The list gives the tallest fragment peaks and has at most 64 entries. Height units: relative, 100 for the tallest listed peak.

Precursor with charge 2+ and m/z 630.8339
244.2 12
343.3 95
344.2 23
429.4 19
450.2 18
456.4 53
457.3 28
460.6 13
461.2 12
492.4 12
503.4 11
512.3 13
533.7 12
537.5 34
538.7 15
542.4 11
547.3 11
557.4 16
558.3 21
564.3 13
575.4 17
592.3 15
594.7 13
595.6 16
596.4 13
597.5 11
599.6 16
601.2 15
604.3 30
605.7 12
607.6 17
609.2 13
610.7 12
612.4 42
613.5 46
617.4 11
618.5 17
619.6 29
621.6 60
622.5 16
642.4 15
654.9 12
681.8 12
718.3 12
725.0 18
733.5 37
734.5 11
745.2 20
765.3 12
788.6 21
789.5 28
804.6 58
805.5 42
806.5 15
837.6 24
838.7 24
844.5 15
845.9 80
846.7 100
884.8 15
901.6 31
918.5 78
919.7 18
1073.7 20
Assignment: IDDIANYIPAR (confidence 99%)
Modifications: none | Formula: C56H89N15O18 | Theoretical neutral mass: 1259.6510 Da | Cleavages seen: 6 of 10 | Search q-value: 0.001 | Residues whose order the peaks leave open: I1-D3, P9-R11
Assigned peaks: y3 = 343.3 | y4 = 456.4 | y5 = 619.6 | y6 = 733.5 | y7 = 804.6 | b3 = 344.2 | b4 = 457.3 | b6 = 642.4 | b8 = 918.5 | b7-NH3 = 788.6 | a4 = 429.4 | parent-H2O^2 = 621.6 | y6 iso1 = 734.5

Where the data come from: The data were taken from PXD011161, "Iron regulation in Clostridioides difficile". Organism: Clostridioides difficile 050-P50-2011. Recorded for this sample: material: cells (cytoplasmic proteome); genotype: wild type; treatment: high iron; dose: 15 µM iron; time: exponential growth phase; medium: Clostridium difficile minimal medium (CDMM). Digest: trypsin. Data were collected with CID fragmentation on LTQ Orbitrap Elite. Fragment tolerance: 0.5 m/z.